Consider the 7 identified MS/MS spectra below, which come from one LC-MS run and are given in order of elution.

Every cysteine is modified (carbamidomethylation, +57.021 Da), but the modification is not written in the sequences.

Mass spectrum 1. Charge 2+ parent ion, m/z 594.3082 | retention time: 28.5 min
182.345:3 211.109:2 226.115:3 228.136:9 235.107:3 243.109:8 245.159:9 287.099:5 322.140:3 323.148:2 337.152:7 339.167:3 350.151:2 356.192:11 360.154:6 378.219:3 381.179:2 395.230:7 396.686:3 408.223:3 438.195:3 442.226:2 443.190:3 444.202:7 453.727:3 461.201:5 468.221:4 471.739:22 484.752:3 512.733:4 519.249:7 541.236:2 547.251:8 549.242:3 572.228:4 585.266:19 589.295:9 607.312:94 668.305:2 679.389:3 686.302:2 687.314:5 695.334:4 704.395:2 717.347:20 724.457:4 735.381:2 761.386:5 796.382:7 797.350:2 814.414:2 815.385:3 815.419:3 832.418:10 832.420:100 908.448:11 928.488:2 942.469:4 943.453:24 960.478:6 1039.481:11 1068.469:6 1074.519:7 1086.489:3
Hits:
1. LNQPQPDFTK (prob. 0.99)
Modified residues: none; Mass error: +3.0 ppm; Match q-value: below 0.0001
Assignments:
182.345 3 none
211.109 2 b2-NH3+
226.115 3 none
228.136 9 b2+
235.107 3 none
243.109 8 int NQ
245.159 9 none
287.099 5 none
322.140 3 none
323.148 2 none
337.152 7 none
339.167 3 b3-NH3+
350.151 2 none
356.192 11 b3+
360.154 6 int PDF
378.219 3 none
381.179 2 none
395.230 7 y3+
396.686 3 none
408.223 3 none
438.195 3 none
442.226 2 none
443.190 3 none
444.202 7 none
453.727 3 none
461.201 5 int PDFT
468.221 4 int NQPQ
471.739 22 y8-H2O++
484.752 3 none
512.733 4 none
519.249 7 none
541.236 2 none
547.251 8 none
549.242 3 none
572.228 4 none
585.266 19 int PQPDF
589.295 9 y5-H2O+
607.312 94 y5+
668.305 2 none
679.389 3 none
686.302 2 none
687.314 5 none
695.334 4 none
704.395 2 none
717.347 20 y6-H2O+
724.457 4 none
735.381 2 y6+
761.386 5 none
796.382 7 none
797.350 2 none
814.414 2 y7-H2O+
815.385 3 y7-NH3+
815.419 3 none
832.418 10 none
832.420 100 y7+
908.448 11 none
928.488 2 none
942.469 4 y8-H2O+
943.453 24 y8-NH3+
960.478 6 y8+
1039.481 11 none
1068.469 6 none
1074.519 7 y9+
1086.489 3 none

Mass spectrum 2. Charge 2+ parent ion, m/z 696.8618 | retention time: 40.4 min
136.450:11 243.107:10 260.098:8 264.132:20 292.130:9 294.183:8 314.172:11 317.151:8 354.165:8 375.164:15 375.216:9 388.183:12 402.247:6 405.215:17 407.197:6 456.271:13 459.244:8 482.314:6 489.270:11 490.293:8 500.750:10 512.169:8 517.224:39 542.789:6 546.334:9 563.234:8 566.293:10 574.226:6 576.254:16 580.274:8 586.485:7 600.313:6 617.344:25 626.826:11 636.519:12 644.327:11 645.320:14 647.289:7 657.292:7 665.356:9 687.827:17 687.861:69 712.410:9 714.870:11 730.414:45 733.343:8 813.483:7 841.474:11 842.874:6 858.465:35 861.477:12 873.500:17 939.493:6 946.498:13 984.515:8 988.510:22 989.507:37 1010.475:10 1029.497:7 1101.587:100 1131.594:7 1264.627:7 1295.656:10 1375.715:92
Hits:
1. QYLEELQSVQR (prob. 0.99)
Modified residues: none; Mass error: +3.3 ppm; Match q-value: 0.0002
Assignments:
136.450 11 none
243.107 10 none
260.098 8 none
264.132 20 a2+
292.130 9 b2+
294.183 8 none
314.172 11 none
317.151 8 none
354.165 8 none
375.164 15 none
375.216 9 none
388.183 12 b3-NH3+
402.247 6 y3+
405.215 17 b3+
407.197 6 none
456.271 13 none
459.244 8 none
482.314 6 none
489.270 11 y4+
490.293 8 none
500.750 10 none
512.169 8 none
517.224 39 b4-NH3+
542.789 6 y9-NH3++
546.334 9 none
563.234 8 none
566.293 10 none
574.226 6 none
576.254 16 none
580.274 8 none
586.485 7 none
600.313 6 y5-NH3+
617.344 25 y5+
626.826 11 none
636.519 12 none
644.327 11 none
645.320 14 none
647.289 7 none
657.292 7 none
665.356 9 none
687.827 17 none
687.861 69 precursor-H2O++
712.410 9 y6-H2O+
714.870 11 none
730.414 45 y6+
733.343 8 none
813.483 7 none
841.474 11 none
842.874 6 none
858.465 35 none
861.477 12 none
873.500 17 none
939.493 6 none
946.498 13 none
984.515 8 none
988.510 22 y8+
989.507 37 none
1010.475 10 none
1029.497 7 none
1101.587 100 y9+
1131.594 7 none
1264.627 7 none
1295.656 10 none
1375.715 92 none

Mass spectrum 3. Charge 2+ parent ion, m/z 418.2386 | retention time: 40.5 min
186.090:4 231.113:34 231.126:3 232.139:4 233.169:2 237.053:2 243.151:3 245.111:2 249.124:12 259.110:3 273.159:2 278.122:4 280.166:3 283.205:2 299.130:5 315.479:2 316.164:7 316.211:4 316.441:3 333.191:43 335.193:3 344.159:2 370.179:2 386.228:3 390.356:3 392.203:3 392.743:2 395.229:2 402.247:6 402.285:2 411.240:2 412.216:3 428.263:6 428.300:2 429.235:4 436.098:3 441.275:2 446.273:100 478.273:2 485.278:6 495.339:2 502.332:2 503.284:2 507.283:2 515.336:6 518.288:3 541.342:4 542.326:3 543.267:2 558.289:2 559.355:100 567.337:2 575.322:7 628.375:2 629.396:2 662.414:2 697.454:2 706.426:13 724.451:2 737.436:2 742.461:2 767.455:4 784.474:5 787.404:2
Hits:
1. EFLLTGR (prob. 0.99)
Modified residues: none; Mass error: +3.2 ppm; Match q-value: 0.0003
Assignments:
186.090 4 none
231.113 34 none
231.126 3 none
232.139 4 y2+
233.169 2 none
237.053 2 none
243.151 3 none
245.111 2 none
249.124 12 a2+
259.110 3 b2-H2O+
273.159 2 none
278.122 4 none
280.166 3 none
283.205 2 none
299.130 5 none
315.479 2 none
316.164 7 y3-NH3+
316.211 4 none
316.441 3 none
333.191 43 y3+
335.193 3 none
344.159 2 none
370.179 2 none
386.228 3 none
390.356 3 none
392.203 3 none
392.743 2 none
395.229 2 none
402.247 6 none
402.285 2 none
411.240 2 none
412.216 3 none
428.263 6 y4-H2O+
428.300 2 none
429.235 4 none
436.098 3 none
441.275 2 none
446.273 100 y4+
478.273 2 none
485.278 6 b4-H2O+
495.339 2 none
502.332 2 none
503.284 2 b4+
507.283 2 none
515.336 6 none
518.288 3 none
541.342 4 y5-H2O+
542.326 3 y5-NH3+
543.267 2 none
558.289 2 none
559.355 100 y5+
567.337 2 none
575.322 7 none
628.375 2 none
629.396 2 none
662.414 2 none
697.454 2 none
706.426 13 y6+
724.451 2 none
737.436 2 none
742.461 2 none
767.455 4 none
784.474 5 none
787.404 2 none

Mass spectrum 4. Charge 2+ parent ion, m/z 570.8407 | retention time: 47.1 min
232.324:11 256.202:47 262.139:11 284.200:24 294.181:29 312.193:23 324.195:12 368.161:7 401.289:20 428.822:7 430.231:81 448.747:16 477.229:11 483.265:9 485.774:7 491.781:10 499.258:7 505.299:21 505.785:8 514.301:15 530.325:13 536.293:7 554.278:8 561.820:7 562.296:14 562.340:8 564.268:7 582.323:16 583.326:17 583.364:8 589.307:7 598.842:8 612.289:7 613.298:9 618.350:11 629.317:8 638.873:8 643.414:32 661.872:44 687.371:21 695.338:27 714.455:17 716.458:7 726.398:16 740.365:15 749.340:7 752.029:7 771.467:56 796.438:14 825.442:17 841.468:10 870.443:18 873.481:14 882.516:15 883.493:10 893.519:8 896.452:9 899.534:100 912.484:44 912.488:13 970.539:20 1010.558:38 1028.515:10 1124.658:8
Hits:
1. IQQGALELLR (prob. 0.99)
Modified residues: none; Mass error: +0.5 ppm; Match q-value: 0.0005
Assignments:
232.324 11 none
256.202 47 none
262.139 11 none
284.200 24 none
294.181 29 none
312.193 23 none
324.195 12 none
368.161 7 none
401.289 20 y3+
428.822 7 none
430.231 81 none
448.747 16 none
477.229 11 none
483.265 9 none
485.774 7 none
491.781 10 none
499.258 7 none
505.299 21 y9-H2O++
505.785 8 y9-NH3++
514.301 15 y9++
530.325 13 y4+
536.293 7 none
554.278 8 none
561.820 7 none
562.296 14 none
562.340 8 none
564.268 7 none
582.323 16 none
583.326 17 none
583.364 8 none
589.307 7 none
598.842 8 none
612.289 7 none
613.298 9 none
618.350 11 none
629.317 8 none
638.873 8 none
643.414 32 y5+
661.872 44 none
687.371 21 none
695.338 27 none
714.455 17 y6+
716.458 7 none
726.398 16 none
740.365 15 none
749.340 7 none
752.029 7 none
771.467 56 y7+
796.438 14 none
825.442 17 none
841.468 10 none
870.443 18 none
873.481 14 none
882.516 15 y8-NH3+
883.493 10 none
893.519 8 none
896.452 9 none
899.534 100 y8+
912.484 44 none
912.488 13 none
970.539 20 none
1010.558 38 y9-NH3+
1028.515 10 none
1124.658 8 none

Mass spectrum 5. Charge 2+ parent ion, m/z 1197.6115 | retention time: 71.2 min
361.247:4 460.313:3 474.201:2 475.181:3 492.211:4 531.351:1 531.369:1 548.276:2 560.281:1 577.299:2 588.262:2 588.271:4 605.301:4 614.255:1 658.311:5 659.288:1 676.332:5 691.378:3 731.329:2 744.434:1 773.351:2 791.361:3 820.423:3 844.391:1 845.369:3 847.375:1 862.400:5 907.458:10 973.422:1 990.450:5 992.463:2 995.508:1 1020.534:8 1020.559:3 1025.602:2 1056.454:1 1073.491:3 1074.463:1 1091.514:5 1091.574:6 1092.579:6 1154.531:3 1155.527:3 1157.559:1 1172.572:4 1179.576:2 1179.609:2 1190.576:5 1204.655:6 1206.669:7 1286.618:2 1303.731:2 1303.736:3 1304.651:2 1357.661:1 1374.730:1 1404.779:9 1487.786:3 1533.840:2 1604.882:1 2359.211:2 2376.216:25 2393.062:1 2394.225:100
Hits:
1. QTFDLADAQTVLALSECAVTLK (prob. 0.99)
Modified residues: only the fixed ones; Mass error: -2.7 ppm; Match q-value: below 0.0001
Assignments:
361.247 4 y3+
460.313 3 y4+
474.201 2 b4-H2O+
475.181 3 b4-NH3+
492.211 4 b4+
531.351 1 y5+
531.369 1 none
548.276 2 none
560.281 1 none
577.299 2 a5+
588.262 2 b5-NH3+
588.271 4 none
605.301 4 b5+
614.255 1 none
658.311 5 b6-H2O+
659.288 1 none
676.332 5 b6+
691.378 3 y6+
731.329 2 none
744.434 1 none
773.351 2 b7-H2O+
791.361 3 b7+
820.423 3 y7+
844.391 1 b8-H2O+
845.369 3 b8-NH3+
847.375 1 none
862.400 5 b8+
907.458 10 y8+
973.422 1 b9-NH3+
990.450 5 b9+
992.463 2 none
995.508 1 none
1020.534 8 y9+
1020.559 3 none
1025.602 2 none
1056.454 1 none
1073.491 3 b10-H2O+
1074.463 1 b10-NH3+
1091.514 5 b10+
1091.574 6 y10+
1092.579 6 y10+ 13C
1154.531 3 none
1155.527 3 none
1157.559 1 none
1172.572 4 b11-H2O+
1179.576 2 none
1179.609 2 none
1190.576 5 b11+
1204.655 6 y11+
1206.669 7 none
1286.618 2 b12-NH3+
1303.731 2 y12+
1303.736 3 none
1304.651 2 none
1357.661 1 b13-NH3+
1374.730 1 none
1404.779 9 y13+
1487.786 3 b14+
1533.840 2 none
1604.882 1 none
2359.211 2 none
2376.216 25 none
2393.062 1 none
2394.225 100 precursor+

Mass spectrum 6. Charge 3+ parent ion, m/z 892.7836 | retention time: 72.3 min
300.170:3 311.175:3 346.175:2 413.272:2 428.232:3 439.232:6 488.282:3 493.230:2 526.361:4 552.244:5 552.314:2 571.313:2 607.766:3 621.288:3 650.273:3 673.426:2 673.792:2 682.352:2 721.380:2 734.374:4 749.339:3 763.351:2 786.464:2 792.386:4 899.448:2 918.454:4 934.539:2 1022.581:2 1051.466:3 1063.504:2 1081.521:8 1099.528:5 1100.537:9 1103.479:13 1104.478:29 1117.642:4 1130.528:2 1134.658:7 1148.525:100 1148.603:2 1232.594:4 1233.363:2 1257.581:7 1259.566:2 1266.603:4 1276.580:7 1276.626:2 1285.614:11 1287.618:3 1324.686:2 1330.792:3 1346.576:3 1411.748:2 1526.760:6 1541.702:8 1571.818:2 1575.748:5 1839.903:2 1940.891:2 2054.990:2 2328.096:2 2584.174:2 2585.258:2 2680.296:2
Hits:
1. LVSLIFNSFLPVNQPEEVWCER (prob. 0.90)
Modified residues: only the fixed ones; Mass error: -4.8 ppm; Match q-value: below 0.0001
Assignments:
300.170 3 none
311.175 3 none
346.175 2 none
413.272 2 b4+
428.232 3 none
439.232 6 int PVNQ
488.282 3 int LIFN
493.230 2 none
526.361 4 b5+
552.244 5 none
552.314 2 none
571.313 2 none
607.766 3 y9-H2O++
621.288 3 none
650.273 3 y4+
673.426 2 b6+
673.792 2 y10++
682.352 2 none
721.380 2 none
734.374 4 none
749.339 3 y5+
763.351 2 y12-NH3++
786.464 2 none
792.386 4 none
899.448 2 none
918.454 4 none
934.539 2 none
1022.581 2 none
1051.466 3 none
1063.504 2 none
1081.521 8 none
1099.528 5 none
1100.537 9 none
1103.479 13 none
1104.478 29 y8+
1117.642 4 b10-NH3+
1130.528 2 none
1134.658 7 b10+
1148.525 100 none
1148.603 2 none
1232.594 4 y20++
1233.363 2 none
1257.581 7 none
1259.566 2 none
1266.603 4 none
1276.580 7 none
1276.626 2 none
1285.614 11 none
1287.618 3 none
1324.686 2 none
1330.792 3 b12+
1346.576 3 y10+
1411.748 2 none
1526.760 6 none
1541.702 8 none
1571.818 2 none
1575.748 5 none
1839.903 2 none
1940.891 2 none
2054.990 2 none
2328.096 2 none
2584.174 2 none
2585.258 2 none
2680.296 2 none

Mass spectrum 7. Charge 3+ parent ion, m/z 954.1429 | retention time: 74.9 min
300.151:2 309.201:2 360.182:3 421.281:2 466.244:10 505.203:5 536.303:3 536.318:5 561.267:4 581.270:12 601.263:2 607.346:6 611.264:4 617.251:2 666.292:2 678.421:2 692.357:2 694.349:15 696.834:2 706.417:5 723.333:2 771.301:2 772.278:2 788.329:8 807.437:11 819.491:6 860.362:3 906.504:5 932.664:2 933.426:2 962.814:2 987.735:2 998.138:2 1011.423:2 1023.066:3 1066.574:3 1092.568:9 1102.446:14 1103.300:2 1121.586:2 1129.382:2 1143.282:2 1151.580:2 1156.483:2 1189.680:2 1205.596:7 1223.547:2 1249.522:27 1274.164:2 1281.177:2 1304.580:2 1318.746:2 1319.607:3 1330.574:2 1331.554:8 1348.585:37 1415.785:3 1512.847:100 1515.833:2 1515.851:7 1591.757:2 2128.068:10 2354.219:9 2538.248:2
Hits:
1. SNDPQM[+15.9949]VAENFVPPLLDAVLIDYQR (prob. 0.99)
Modified residues: oxidation on M6; Mass error: -1.5 ppm; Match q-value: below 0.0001
Assignments:
300.151 2 none
309.201 2 none
360.182 3 none
421.281 2 int PPLL
466.244 10 y3+
505.203 5 none
536.303 3 none
536.318 5 none
561.267 4 none
581.270 12 y4+
601.263 2 none
607.346 6 int PPLLDA
611.264 4 none
617.251 2 none
666.292 2 none
678.421 2 none
692.357 2 none
694.349 15 y5+
696.834 2 none
706.417 5 none
723.333 2 none
771.301 2 b7-NH3+
772.278 2 none
788.329 8 b7+
807.437 11 y6+
819.491 6 none
860.362 3 none
906.504 5 y7+
932.664 2 none
933.426 2 none
962.814 2 none
987.735 2 none
998.138 2 none
1011.423 2 none
1023.066 3 none
1066.574 3 none
1092.568 9 y9+
1102.446 14 b10+
1103.300 2 none
1121.586 2 none
1129.382 2 none
1143.282 2 none
1151.580 2 y20-NH3++
1156.483 2 none
1189.680 2 none
1205.596 7 none
1223.547 2 none
1249.522 27 b11+
1274.164 2 none
1281.177 2 none
1304.580 2 none
1318.746 2 y11+
1319.607 3 none
1330.574 2 b12-H2O+
1331.554 8 b12-NH3+
1348.585 37 b12+
1415.785 3 y12+
1512.847 100 y13+
1515.833 2 none
1515.851 7 none
1591.757 2 none
2128.068 10 none
2354.219 9 none
2538.248 2 none

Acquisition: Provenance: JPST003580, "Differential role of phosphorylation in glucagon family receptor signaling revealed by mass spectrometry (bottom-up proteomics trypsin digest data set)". Sample from Homo sapiens. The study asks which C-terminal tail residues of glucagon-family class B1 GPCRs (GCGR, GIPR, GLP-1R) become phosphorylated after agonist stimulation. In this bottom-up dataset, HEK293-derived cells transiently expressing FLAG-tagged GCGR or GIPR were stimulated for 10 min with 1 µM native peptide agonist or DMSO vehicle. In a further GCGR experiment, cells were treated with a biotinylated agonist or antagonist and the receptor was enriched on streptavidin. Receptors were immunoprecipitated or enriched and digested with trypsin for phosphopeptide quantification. Experimental condition: strain: FreeStyle 293-F; material: cells; treatment: vehicle (DMSO); time: 10 min. Proteolysis: trypsin.